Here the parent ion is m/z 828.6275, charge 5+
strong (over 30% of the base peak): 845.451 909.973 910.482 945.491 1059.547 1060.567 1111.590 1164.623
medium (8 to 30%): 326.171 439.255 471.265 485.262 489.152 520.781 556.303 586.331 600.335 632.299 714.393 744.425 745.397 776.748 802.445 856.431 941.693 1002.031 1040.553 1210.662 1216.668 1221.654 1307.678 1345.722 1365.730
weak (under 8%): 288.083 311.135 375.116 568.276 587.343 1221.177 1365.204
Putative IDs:
#1 YLLSHGANIAAVNSDGDLPLDLAESDAMEGLLKAEITRR [90%]
Modifications: none
Elemental formula: C178H292N50O61S
Monoisotopic mass: 4138.1005 Da
Error: +0.2 ppm
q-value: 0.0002
Protein: Protein phosphatase 1 regulatory subunit 12C (Ppp1r12c, Q3UMT1)
Neutral mass: 4138.101 Da
Residues whose order the peaks leave open: Y1-N8, N13-L18, P19-L20, S25-D26, A27-R39
Peaks accounted for:
- y21++, 1164.62
- y16++ iso1, 910.48
- y17++, 945.49
- b11, 1111.59
- y16++, 909.97
- y15++, 845.45
- y19++, 1059.55
- y21+++, 776.75
- b10, 1040.55
- internal DLP, 326.17
- b8, 856.43
- y18++, 1002.03
- b12, 1210.66
- y13++, 744.43
- b10++, 520.78
- b13-NH3, 1307.68
- b11++, 556.30
- b9++, 485.26
- internal DLPL, 439.26
- internal SDGD, 375.12
- internal DGD, 288.08

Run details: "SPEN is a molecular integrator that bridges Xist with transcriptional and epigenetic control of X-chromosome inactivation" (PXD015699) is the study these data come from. The sample was obtained from Mus musculus. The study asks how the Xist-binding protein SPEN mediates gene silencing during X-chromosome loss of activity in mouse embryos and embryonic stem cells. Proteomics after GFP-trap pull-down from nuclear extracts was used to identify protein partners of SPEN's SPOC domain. The sample: material: nuclear extract; extract: GFP-trap immunoprecipitate. The peptides result from digestion with trypsin. Spectra were acquired by HCD fragmentation; the instrument was Q Exactive HF-X.